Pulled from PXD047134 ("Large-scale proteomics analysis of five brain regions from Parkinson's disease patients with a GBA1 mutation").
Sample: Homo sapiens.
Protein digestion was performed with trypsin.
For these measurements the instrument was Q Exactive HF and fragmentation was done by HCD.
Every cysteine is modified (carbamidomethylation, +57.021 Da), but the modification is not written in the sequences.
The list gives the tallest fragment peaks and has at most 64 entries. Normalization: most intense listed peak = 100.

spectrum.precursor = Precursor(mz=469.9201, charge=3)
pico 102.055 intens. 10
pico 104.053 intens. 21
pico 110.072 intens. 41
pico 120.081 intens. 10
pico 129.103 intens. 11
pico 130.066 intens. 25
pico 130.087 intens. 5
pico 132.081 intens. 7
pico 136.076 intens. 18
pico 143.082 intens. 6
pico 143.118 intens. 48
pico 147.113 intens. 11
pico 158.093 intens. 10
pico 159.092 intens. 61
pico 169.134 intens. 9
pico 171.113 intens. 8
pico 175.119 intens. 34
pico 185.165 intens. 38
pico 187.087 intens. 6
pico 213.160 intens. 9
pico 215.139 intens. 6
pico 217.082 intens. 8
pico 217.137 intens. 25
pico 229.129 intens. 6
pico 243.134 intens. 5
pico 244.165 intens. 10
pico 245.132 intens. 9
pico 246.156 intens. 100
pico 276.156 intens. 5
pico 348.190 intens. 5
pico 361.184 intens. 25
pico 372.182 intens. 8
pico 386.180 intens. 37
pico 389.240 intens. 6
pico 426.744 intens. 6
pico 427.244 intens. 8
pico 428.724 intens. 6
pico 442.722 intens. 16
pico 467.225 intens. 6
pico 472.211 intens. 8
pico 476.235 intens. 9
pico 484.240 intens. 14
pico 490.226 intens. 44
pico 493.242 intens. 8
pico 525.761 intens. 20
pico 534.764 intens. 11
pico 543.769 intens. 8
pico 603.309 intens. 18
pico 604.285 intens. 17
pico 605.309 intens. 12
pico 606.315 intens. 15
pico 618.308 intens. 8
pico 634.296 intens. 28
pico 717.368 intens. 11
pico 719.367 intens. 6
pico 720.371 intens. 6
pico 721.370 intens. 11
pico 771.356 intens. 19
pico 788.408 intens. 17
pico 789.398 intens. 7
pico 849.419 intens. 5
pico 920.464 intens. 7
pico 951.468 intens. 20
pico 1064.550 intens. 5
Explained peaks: y1 = 175.119, y3 = 467.225, y4 = 604.285, y5 = 717.368, y6 = 788.408, y7 = 951.468, y7²⁺ = 476.235, y8 = 1064.550, b2 = 213.160, y1-NH3 = 158.093, a2 = 185.165, internal-LYA = 348.190, imm E = 102.055, imm M = 104.053, imm H = 110.072, imm Y = 136.076
Leading candidate: LVMLYALHYER (prob. 0.99)
Modified residues: none
Elemental formula: C66H102N16O16S
Error: +0.3 ppm
Matched intensity: 27%
Backbone bonds with an ion: 8 of 10
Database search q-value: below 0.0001
Organism: Homo sapiens
Precursor neutral mass: 1406.738 Da
Order taken from the database: L1-V2, Y9-E10
Likely interfering peptide: RDTFNHLTTWLEDAR, 4+, precursor 469.48. Ions: y2 = 246.156, y3 = 361.184, y4 = 490.226, y5 = 603.309, b5 = 634.296, b6 = 771.356